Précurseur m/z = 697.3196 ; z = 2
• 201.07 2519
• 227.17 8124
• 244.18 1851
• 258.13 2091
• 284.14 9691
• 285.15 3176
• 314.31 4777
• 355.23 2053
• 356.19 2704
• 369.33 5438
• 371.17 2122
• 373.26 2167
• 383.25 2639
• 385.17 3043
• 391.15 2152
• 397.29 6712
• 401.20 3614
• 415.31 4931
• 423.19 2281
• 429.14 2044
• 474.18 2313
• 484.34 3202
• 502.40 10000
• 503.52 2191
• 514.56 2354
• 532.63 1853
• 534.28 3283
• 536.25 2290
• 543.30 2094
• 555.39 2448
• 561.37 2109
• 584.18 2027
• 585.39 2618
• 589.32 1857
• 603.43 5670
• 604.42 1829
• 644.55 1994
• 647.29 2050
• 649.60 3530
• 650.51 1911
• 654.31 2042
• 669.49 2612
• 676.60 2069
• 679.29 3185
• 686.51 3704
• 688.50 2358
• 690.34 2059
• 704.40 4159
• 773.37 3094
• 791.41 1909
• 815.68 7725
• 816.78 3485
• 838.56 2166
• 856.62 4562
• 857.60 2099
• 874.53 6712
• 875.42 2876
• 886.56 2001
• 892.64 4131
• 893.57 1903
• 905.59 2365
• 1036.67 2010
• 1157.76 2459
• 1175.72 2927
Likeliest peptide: LAESSDTSTPEGLS
Probability: 99%
Modified residues: none | Elemental formula: C56H92N14O27 | Share of listed intensity explained: 30% | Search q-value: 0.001 | Stretches of unproven order: L1-E3, S5-T7, S8-T9, P10-G12, L13-S14
Peak annotations:
502.40 → y5
690.34 → y7 +ST
314.31 → b3 +LAE
401.20 → b4 +S
704.40 → b7 +SDT
892.64 → b9 +ST
1175.72 → b12 +PEG
383.25 → b4-H2O
874.53 → b9-H2O
373.26 → a4
585.39 → b6-H2O or y6-H2O
603.43 → y6 or b6
791.41 → y8 or b8
688.50 → prec-H2O++
503.52 → y5 13C
875.42 → b9-H2O 13C
893.57 → b9 13C

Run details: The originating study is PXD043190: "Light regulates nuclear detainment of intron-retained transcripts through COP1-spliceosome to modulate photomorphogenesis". Material from Arabidopsis thaliana was analysed. Sample details: genotype: DCS4 overexpression (Flag tag); treatment: immunoprecipitation bait DCS4 (Flag tag). Proteins were cut into peptides with trypsin. Instrument = Orbitrap Fusion; fragmentation = HCD. Fragment masses are of low resolution, good to about 0.5 m/z.